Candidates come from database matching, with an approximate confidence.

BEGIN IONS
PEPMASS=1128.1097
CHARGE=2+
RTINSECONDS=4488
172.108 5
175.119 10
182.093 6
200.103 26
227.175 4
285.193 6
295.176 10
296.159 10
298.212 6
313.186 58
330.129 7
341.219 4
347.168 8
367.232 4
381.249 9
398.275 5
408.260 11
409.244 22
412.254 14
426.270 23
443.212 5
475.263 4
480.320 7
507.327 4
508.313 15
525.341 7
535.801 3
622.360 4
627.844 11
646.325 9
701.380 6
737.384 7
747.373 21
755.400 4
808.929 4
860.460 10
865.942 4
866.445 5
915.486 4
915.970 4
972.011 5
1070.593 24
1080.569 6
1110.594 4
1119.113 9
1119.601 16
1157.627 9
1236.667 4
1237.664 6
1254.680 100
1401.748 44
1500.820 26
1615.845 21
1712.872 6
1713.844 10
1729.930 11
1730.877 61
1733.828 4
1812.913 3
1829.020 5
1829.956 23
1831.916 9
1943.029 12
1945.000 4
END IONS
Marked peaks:
m/z 175.119: y1
m/z 347.168: y3
m/z 475.263: y4
m/z 646.325: y6
m/z 747.373: y7
m/z 860.460: y8
m/z 1070.593: y10
m/z 535.801: y10²⁺
m/z 1157.627: y11
m/z 1254.680: y12
m/z 627.844: y12²⁺
m/z 1401.748: y13
m/z 701.380: y13²⁺
m/z 1500.820: y14
m/z 1615.845: y15
m/z 1730.877: y16
m/z 865.942: y16²⁺
m/z 1829.956: y17
m/z 915.486: y17²⁺
m/z 1943.029: y18
m/z 972.011: y18²⁺
m/z 200.103: b2
m/z 313.186: b3
m/z 426.270: b4
m/z 525.341: b5
m/z 755.400: b7
m/z 1236.667: y12-H2O
m/z 1237.664: y12-NH3
m/z 1712.872: y16-H2O
m/z 1713.844: y16-NH3
m/z 1812.913: y17-NH3
m/z 182.093: b2-H2O
m/z 295.176: b3-H2O
m/z 296.159: b3-NH3
m/z 408.260: b4-H2O
m/z 409.244: b4-NH3
m/z 507.327: b5-H2O
m/z 508.313: b5-NH3
m/z 622.360: b6-H2O
m/z 737.384: b7-H2O
m/z 1080.569: b10-H2O
m/z 172.108: a2
m/z 285.193: a3
m/z 398.275: a4
m/z 1119.113: parent-H2O²⁺
m/z 1119.601: parent-NH3²⁺
m/z 227.175: internal IL
m/z 298.212: internal AIL
m/z 330.129: internal VN(deam)D
m/z 443.212: internal LVN(deam)D
m/z 866.445: y16²⁺ isotope
Rank 1: QAILVN(deam)DVFPSPLITGNKGDR, 98%
Calculated monoisotopic mass: 2254.1957 Da | Matched intensity: 90% | Backbone bonds with an ion: 16 of 20

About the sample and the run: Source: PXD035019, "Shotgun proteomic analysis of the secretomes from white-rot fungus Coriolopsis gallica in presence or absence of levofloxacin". Organism of origin: Coriolopsis gallica. Recorded for this sample: strain: CLBE55 (BRFM 3473); material: culture supernatant (secretome); medium: M7 medium with 300 µM CuSO4. The protease here was trypsin. The mass spectrometer was Q Exactive HF.